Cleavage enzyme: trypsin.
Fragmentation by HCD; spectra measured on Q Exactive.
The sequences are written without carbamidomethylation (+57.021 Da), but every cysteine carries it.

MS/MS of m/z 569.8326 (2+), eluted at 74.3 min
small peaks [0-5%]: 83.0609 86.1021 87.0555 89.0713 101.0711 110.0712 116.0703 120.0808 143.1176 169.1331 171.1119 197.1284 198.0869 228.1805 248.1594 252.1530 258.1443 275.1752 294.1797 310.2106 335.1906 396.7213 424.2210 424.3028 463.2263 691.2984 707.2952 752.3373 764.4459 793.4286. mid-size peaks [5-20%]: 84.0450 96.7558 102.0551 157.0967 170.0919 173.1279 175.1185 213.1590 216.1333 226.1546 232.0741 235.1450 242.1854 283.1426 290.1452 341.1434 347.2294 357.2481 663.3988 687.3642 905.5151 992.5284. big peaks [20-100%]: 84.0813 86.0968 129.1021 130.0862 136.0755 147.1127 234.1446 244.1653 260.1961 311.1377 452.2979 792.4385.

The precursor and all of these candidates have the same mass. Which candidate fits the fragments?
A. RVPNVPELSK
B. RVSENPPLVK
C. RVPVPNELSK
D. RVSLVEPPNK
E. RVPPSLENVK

Answer: C (RVPVPNELSK).

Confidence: confident, 99%
Peaks accounted for: 84.05 -> imm. E-H2O | 84.08 -> imm. K-NH3 | 86.10 -> imm. L/I | 87.06 -> imm. N | 102.06 -> imm. E | 129.10 -> y1-H2O | 130.09 -> y1-NH3 | 147.11 -> y1 | 216.13 -> y2-H2O | 228.18 -> a2 | 234.14 -> y2 | 275.18 -> b5++ | 294.18 -> internal PVP | 341.14 -> internal PNE | 347.23 -> y3 | 396.72 -> b7++ | 424.30 -> a4 | 452.30 -> b4 | 663.40 -> b6 | 687.36 -> y6 | 764.45 -> a7 | 792.44 -> b7 | 905.52 -> b8